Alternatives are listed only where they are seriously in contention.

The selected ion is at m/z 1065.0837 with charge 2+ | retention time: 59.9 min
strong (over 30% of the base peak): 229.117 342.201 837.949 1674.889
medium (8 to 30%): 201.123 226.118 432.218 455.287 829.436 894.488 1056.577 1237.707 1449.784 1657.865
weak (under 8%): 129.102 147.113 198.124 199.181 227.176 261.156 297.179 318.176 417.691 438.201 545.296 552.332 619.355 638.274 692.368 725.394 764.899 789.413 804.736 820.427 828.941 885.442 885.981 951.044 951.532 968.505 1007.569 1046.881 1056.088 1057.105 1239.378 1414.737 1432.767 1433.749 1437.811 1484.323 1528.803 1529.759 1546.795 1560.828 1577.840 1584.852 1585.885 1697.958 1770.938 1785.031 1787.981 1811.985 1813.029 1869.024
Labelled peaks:
ion	m/z
y1 +K	147.11
y2 +N	261.16
y3 +G	318.18
y4 +N	432.22
y5 +L	545.30
y6 +F	692.37
y8 +YL	968.51
y10 +LR	1237.71
y10(2+)	619.36
y12 +PD	1449.78
y12(2+)	725.39
y13 +Q	1577.84
y13(2+)	789.41
y14 +P	1674.89
y14(2+)	837.95
y15 +L	1787.98
y15(2+)	894.49
y16(2+) +L	951.04
y17(2+) +L	1007.57
b2 +DL	229.12
b3 +L	342.20
b4 +L	455.29
b5 +P	552.33
b12	1437.81
b13 +F	1584.85
b14 +L	1697.96
b15 +N	1811.99
b16 +G	1869.02
y1-H2O	129.10
y12-NH3	1432.77
y13-NH3	1560.83
y14-NH3	1657.87
y14-H2O(2+)	828.94
y14-NH3(2+)	829.44
y15-NH3	1770.94
y15-NH3(2+)	885.98
a2	201.12
prec-H2O(2+)	1056.09
prec-NH3(2+)	1056.58
internal-PQ-CO	198.12
internal-LL-CO	199.18
internal-PQ	226.12
internal-LL	227.18
Best candidate: DLLLPQPDLRYLFLNGNK - 0.99
Mods: none | Chemical formula: C99H157N25O27 | Error: -7.1 ppm | Organism: Homo sapiens | Residues the ladder does not order: P7-D8, L9-R10, Y11-L12

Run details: Derived from Homo sapiens. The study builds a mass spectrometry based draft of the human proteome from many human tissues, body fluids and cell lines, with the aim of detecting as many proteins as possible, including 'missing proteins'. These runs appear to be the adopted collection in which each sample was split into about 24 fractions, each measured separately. The protease used was trypsin. Acquired with HCD fragmentation.